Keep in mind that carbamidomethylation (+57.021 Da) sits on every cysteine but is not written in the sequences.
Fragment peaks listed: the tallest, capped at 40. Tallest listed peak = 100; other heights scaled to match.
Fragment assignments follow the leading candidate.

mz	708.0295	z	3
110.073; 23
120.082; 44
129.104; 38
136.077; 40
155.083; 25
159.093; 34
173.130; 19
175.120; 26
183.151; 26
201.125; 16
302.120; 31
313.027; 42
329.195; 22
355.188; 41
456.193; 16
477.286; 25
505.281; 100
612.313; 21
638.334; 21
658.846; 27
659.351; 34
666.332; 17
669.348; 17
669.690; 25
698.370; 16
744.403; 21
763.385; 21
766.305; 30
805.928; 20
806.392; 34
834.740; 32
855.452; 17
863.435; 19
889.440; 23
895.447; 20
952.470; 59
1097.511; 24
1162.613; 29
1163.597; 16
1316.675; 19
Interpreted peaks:
m/z 505.281: b6
m/z 952.470: y9
m/z 355.188: y7(2+)
m/z 159.093: imm(W)
m/z 806.392: b9
m/z 659.351: b8
m/z 302.120: int. PGM(+15.99)
m/z 1162.613: y11
m/z 658.846: y13(2+)
m/z 175.120: y1
m/z 477.286: a6
m/z 155.083: b2
m/z 329.195: y3
m/z 612.313: y6
m/z 895.447: y8
m/z 1316.675: y13
m/z 456.193: int. PGM(+15.99)PG
Best candidate: PGPPGVPGM(+15.99)PGPIGWPGPEGPR (prob. 99%)
Chemical formula: C97H144N26O26S
Calculated mass: 2121.0466 Da
Protein: Acetylcholinesterase collagenic tail peptide (COLQ, Q9Y215)
Organism: Homo sapiens
Measured neutral mass: 2121.067 Da

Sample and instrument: Source organism: Homo sapiens. Proteins were subjected to digestion with trypsin. Fragmentation used: HCD.